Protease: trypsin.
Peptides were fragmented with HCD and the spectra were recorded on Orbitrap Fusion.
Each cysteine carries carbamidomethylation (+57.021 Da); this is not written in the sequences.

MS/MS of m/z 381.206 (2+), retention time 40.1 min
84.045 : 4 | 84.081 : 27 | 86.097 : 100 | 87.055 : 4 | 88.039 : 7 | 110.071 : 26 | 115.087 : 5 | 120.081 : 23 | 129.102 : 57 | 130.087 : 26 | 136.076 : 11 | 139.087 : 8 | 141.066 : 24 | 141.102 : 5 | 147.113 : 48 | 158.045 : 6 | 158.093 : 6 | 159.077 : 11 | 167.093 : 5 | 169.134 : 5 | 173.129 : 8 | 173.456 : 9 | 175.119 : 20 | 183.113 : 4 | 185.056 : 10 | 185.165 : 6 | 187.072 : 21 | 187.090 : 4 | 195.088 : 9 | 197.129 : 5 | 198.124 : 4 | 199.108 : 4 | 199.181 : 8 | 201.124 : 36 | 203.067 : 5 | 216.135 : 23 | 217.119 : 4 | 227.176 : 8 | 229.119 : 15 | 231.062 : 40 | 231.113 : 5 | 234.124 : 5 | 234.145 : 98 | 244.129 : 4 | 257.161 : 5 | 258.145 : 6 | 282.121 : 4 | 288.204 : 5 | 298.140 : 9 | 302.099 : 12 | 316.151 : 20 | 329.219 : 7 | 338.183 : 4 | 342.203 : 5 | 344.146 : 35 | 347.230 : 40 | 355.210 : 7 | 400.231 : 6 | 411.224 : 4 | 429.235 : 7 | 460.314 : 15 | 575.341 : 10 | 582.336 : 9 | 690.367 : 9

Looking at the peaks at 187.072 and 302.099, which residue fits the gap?
The observed gap, 115.027, agrees with the residue mass of aspartate (D), 115.027.

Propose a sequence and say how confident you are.
1) AN[Deamidated]DILSK | 99%

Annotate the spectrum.
147.113 [y1 +K], 234.145 [y2 +S], 347.230 [y3 +L], 460.314 [y4 +I], 575.341 [y5 +D], 690.367 [y6 +N[Deamidated]], 187.072 [b2 +AN[Deamidated]], 302.099 [b3 +D], 129.102 [y1-H2O], 130.087 [y1-NH3], 216.135 [y2-H2O], 217.119 [y2-NH3], 329.219 [y3-H2O], 159.077 [a2], 173.129 [LS-CO internal], 183.113 [LS-H2O internal], 199.181 [IL-CO internal], 201.124 [LS internal], 203.067 [N[Deamidated]D-CO internal], 227.176 [IL internal], 229.119 [DI internal], 231.062 [N[Deamidated]D internal], 342.203 [DIL internal], 344.146 [N[Deamidated]DI internal], 429.235 [DILS internal], 84.081 [imm K-NH3], 86.097 [imm L/I], 88.039 [imm D]